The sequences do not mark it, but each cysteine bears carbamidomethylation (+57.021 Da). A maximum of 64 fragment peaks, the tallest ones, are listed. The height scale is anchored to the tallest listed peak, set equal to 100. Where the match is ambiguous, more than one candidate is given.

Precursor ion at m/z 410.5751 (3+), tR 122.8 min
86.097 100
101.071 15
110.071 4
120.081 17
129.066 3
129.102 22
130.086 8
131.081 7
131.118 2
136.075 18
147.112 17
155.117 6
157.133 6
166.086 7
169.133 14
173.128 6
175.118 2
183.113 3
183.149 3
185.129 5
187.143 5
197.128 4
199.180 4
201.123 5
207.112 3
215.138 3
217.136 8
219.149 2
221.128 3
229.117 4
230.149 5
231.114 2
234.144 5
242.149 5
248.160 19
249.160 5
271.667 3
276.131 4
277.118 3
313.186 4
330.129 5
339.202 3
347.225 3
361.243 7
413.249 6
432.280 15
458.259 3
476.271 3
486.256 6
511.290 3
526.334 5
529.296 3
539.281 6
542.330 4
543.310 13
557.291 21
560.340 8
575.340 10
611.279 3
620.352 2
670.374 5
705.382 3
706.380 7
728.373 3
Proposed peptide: KVEEALQALTK (prob. 99%)
Modified residues: none | Error: +0.6 ppm | Intensity explained: 65% | Bond coverage: 7 of 10 | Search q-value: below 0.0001 | Taxon: Danio rerio | Residues the ladder does not order: K1-E4
Explained peaks:
y1	147.11
y2	248.16
y3	361.24
y4	432.28
y5	560.34
b4	486.26
b5	557.29
b6	670.37
y1-H2O	129.10
y1-NH3	130.09
y2-H2O	230.15
y5-H2O	542.33
y5-NH3	543.31
y5-H2O²⁺	271.67
b3-H2O	339.20
b5-H2O	539.28
a4	458.26
a5	529.30
internal-AL-CO	157.13
internal-AL	185.13
internal-LT-CO	187.14
internal-LT-H2O	197.13
internal-VE-CO	201.12
internal-LT	215.14
internal-VE	229.12
internal-LQ	242.15
internal-ALQ	313.19
internal-EEA	330.13
imm L/I	86.10
imm Q	101.07

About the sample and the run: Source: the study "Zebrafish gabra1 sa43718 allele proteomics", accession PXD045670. Material from Danio rerio was analysed. Sample conditions: material: whole brain homogenate. Digestion of the proteins employed trypsin. Instrument: Q Exactive.